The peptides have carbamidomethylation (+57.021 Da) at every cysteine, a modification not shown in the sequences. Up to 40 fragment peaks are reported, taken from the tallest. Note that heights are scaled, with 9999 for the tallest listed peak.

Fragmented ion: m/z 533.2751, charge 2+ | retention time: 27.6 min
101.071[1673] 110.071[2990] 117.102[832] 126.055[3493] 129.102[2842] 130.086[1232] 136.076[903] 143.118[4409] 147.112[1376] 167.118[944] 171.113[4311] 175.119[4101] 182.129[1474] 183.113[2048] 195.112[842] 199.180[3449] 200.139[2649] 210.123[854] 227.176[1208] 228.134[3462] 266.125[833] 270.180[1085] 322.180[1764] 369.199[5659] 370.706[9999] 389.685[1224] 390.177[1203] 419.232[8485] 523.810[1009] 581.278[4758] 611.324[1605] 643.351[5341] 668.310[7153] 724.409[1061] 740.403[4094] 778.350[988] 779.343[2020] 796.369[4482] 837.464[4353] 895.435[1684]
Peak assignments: {"175.119": "y1", "369.199": "y3", "581.278": "y5", "668.310": "y6", "796.369": "y7", "895.435": "y8", "171.113": "b2", "270.180": "b3", "779.343": "y7-17", "389.685": "y7-18^2+", "390.177": "y7-17^2+", "143.118": "a2", "200.139": "VQ-28 internal", "228.134": "VQ internal", "101.071": "immonium Q", "110.071": "immonium H"}
Sequence: GLVQSPDGHR
Estimated confidence: 0.99
Molecular formula: C44H72N16O15 | Precursor error: -0.6 ppm | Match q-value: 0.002 | Protein: BPI fold-containing family A member 1 (BPIFA1, Q9NP55) | Protein positions: 119-128 | Neutral mass: 1064.536 Da | Stretches of unproven order: G1-L2, P6-D7, G8-H9

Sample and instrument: The study's record names Mycobacterium tuberculosis and Homo sapiens. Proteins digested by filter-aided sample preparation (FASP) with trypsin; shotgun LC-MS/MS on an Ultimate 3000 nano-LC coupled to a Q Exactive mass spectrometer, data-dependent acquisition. Sample conditions: extract: FASP tryptic digest. Peptides were generated by digestion with trypsin. The fragmentation method was HCD, and the measurements were made on Q Exactive.